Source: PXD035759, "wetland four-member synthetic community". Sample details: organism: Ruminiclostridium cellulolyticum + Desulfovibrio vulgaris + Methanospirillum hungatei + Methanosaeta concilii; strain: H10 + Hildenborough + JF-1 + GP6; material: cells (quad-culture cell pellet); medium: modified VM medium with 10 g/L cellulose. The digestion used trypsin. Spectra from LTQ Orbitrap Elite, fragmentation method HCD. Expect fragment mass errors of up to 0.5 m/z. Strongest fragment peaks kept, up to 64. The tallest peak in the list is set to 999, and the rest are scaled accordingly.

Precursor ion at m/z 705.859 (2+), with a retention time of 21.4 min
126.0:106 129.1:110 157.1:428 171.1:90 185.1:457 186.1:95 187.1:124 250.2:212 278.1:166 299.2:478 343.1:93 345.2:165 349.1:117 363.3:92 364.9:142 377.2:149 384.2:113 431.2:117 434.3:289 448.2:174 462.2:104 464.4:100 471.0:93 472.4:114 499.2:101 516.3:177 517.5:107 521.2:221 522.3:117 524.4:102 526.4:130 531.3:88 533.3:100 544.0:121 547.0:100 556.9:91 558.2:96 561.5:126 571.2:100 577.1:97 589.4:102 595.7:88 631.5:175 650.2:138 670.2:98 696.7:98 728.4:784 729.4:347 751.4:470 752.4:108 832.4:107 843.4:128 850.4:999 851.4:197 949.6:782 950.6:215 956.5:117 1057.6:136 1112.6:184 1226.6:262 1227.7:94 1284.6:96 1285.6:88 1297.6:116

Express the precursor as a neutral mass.
The value is 1409.703 Da, the product of (m/z − 1.00728) and 2.

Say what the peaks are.
363.3 (y3) | 464.4 (y4) | 521.2 (y5) | 650.2 (y6) | 751.4 (y7) | 850.4 (y8) | 949.6 (y9) | 1112.6 (y10) | 556.9 (y10++) | 1226.6 (y11) | 1297.6 (y12) | 185.1 (b2) | 299.2 (b3) | 462.2 (b4) | 129.1 (y1-H2O) | 345.2 (y3-H2O) | 832.4 (y8-H2O) | 157.1 (a2) | 434.3 (a4) | 533.3 (a5) | 696.7 (prec-H2O++) | 752.4 (y7 isotope) | 851.4 (y8 isotope) | 950.6 (y9 isotope) | 1227.7 (y11 isotope)

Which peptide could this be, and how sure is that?
IANYVVTEGTTDK 99%

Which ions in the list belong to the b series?
b2, b3 and b4.